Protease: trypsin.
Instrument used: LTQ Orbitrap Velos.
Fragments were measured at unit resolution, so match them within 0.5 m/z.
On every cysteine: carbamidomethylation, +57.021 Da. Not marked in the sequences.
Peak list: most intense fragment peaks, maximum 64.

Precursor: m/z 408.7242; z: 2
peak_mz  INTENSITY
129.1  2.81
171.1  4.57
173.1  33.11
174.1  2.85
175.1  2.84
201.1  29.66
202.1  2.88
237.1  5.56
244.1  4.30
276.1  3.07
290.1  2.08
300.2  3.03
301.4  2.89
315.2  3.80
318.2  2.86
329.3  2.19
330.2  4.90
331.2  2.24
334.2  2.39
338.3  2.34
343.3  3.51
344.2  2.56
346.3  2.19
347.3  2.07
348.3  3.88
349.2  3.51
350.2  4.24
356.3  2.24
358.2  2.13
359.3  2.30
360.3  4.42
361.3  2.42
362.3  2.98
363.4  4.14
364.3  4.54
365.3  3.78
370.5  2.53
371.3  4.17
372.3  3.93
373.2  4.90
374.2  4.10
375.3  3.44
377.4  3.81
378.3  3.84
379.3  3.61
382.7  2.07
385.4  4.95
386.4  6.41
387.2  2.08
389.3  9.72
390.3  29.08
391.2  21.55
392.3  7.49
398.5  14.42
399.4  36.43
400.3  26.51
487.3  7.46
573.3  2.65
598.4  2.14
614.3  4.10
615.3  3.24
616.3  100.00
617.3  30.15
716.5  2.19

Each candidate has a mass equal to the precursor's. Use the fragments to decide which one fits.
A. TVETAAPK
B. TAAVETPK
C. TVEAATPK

A - TVETAAPK. Compare the matched b and y ions: 9 for A, 5 for B and 7 for C.

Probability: 99%
Ions assigned:
129.1  y1-H2O+
173.1  a2+
201.1  b2+
244.1  y2+
315.2  y3+
330.2  b3+
399.4  precursor-H2O++
487.3  y5+
573.3  b6+
598.4  y6-H2O+
616.3  y6+
617.3  y6+ isotope